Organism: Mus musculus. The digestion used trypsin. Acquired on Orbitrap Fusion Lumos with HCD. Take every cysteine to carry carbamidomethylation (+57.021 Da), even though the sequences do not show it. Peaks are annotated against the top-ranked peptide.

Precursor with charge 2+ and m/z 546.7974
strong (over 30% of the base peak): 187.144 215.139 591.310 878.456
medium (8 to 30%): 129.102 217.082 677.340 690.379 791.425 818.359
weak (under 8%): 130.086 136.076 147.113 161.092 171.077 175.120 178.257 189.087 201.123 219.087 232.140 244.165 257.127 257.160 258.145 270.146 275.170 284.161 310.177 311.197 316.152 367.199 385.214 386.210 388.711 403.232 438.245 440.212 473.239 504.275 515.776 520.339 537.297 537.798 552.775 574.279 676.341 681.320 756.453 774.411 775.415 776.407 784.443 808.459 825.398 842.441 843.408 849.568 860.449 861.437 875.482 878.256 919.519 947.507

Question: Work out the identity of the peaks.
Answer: 147.113 (y1 +K), 275.170 (y2 +Q), 403.232 (y3 +Q), 504.275 (y4 +T), 591.310 (y5 +S), 791.425 (y7 +TV), 878.456 (y8 +S), 215.139 (b2 +TL), 129.102 (y1-18), 130.086 (y1-17), 257.160 (y2-18), 258.145 (y2-17), 574.279 (y5-17), 860.449 (y8-18), 861.437 (y8-17), 284.161 (b3-18), 187.144 (a2), 537.798 (precursor-18(2+)), 161.092 (ST-28 internal), 171.077 (ST-18 internal), 189.087 (ST internal), 201.123 (LS internal)

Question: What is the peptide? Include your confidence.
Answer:
#1 TLSTVSTQQK, confident

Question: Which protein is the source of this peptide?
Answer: Golgin subfamily A member 2 (Golga2, Q921M4), residues 271 to 280.

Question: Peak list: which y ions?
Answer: y1, y2, y3, y4, y5, y7 and y8.

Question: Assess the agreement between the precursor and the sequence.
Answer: The mass error is -1.8 ppm, as the calculated m/z is 546.7984.

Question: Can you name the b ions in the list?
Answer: b2.